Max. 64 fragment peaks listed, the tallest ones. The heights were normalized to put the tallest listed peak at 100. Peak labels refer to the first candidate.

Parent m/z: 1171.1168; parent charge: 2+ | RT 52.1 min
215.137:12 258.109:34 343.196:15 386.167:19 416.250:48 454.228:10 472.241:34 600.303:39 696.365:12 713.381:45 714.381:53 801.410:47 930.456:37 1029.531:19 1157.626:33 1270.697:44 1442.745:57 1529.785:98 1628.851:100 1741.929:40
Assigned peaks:
416.250  y4
714.381  y7
801.410  y8
930.456  y9
1029.531  y10
1157.626  y11
1270.697  y12
1442.745  y14
1529.785  y15
1628.851  y16
1741.929  y17
215.137  b2
343.196  b3
472.241  b4
600.303  b5
713.381  b6
454.228  b4-H2O
696.365  b6-NH3
258.109  int. QE
386.167  int. QEQ
Proposed peptide: TLQEQIVSGDIKVESPNSPTAK
Chance of being right: 99%
Calculated monoisotopic mass: 2340.2173 Da
Backbone bonds with an ion: 14 of 21
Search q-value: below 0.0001
Measured neutral mass: 2340.219 Da
Order taken from the database: T1-L2, G9-D10, P16-S18, P19-K22

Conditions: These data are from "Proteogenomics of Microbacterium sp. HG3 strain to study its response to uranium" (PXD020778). Sampled organism(s): Microbacterium sp. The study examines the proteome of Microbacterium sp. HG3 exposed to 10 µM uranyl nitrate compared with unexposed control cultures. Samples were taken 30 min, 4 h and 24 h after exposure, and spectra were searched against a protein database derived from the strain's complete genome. Sample details: strain: HG3. Digestion: trypsin. MS/MS acquired on Q Exactive HF.